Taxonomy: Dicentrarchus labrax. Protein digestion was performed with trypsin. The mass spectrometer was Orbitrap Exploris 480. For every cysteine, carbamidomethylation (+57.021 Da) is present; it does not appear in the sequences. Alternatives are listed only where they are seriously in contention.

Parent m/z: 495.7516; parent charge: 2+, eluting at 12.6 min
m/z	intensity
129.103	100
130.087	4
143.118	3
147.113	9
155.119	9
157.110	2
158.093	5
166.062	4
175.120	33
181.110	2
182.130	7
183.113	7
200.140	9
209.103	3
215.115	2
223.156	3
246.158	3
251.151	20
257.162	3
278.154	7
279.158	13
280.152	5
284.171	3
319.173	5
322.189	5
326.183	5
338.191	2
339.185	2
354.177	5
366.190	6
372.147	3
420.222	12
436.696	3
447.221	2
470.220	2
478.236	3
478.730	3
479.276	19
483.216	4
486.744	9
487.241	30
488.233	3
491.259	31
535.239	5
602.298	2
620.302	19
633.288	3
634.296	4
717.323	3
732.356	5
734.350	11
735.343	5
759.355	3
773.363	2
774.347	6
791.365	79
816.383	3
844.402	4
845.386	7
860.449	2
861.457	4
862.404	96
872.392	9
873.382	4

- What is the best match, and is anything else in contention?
  KAGNEATSGR, probability 0.99

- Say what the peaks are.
    157.110 y1-H2O
  158.093 y1-NH3
  175.120 y1
  182.130 b2-H2O
  183.113 b2-NH3
  200.140 b2
  215.115 y2-NH3
  257.162 b3
  319.173 y3
  354.177 b4-NH3
  420.222 y4
  483.216 b5-NH3
  486.744 precursor-H2O^2
  487.241 precursor-NH3^2
  491.259 y5
  620.302 y6
  717.323 y7-NH3
  734.350 y7
  773.363 y8-H2O
  774.347 y8-NH3
  791.365 y8
  816.383 b9
  844.402 y9-H2O
  845.386 y9-NH3
  862.404 y9

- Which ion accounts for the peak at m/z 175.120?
  The peak at m/z 175.120 comes from y1, that is, the last residue (R), charge 1+.

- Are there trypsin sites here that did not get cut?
  Missed after K1; count 1.